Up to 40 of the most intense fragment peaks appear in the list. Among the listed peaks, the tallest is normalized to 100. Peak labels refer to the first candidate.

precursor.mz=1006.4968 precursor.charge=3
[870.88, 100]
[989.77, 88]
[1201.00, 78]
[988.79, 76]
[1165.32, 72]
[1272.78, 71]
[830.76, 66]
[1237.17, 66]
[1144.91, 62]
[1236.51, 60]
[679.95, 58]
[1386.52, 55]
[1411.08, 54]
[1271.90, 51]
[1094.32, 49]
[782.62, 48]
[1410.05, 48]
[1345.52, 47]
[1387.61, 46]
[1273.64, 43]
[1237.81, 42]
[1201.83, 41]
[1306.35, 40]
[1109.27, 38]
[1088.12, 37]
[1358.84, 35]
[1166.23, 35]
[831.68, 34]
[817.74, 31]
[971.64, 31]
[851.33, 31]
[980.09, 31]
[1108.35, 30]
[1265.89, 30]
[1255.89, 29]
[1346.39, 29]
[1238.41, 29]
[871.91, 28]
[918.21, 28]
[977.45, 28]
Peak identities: y(21)++ 1201.00, y(20)++ 1165.32, b(24)++ 1272.78, b(23)++ 1237.17, y(22)++ 1236.51, y(23)++ 1271.90, y(25)++ 1410.05, y(24)++ 1345.52, y(15)++ 851.33, y(19)++ 1108.35, y(10) 1255.89
Proposed peptide: AKEFAAANC[+57.0215]QLIAASTDTEETHLAWIR
P(correct): 90%
Mods: carbamidomethylation on C9 | Theoretical neutral mass: 3016.4713 Da | Error: -0.9 ppm | Bond coverage: 11 of 26 | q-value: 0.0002 | Protein match: thioredoxin-dependent peroxiredoxin (CHLRE_17g743897v5, A0A2K3CRX7) | Taxon: Chlamydomonas reinhardtii | Observed mass: 3016.469 Da

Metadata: Sample organism: Chlamydomonas reinhardtii. Cleaved with trypsin. Fragment m/z values are accurate only to about 0.5.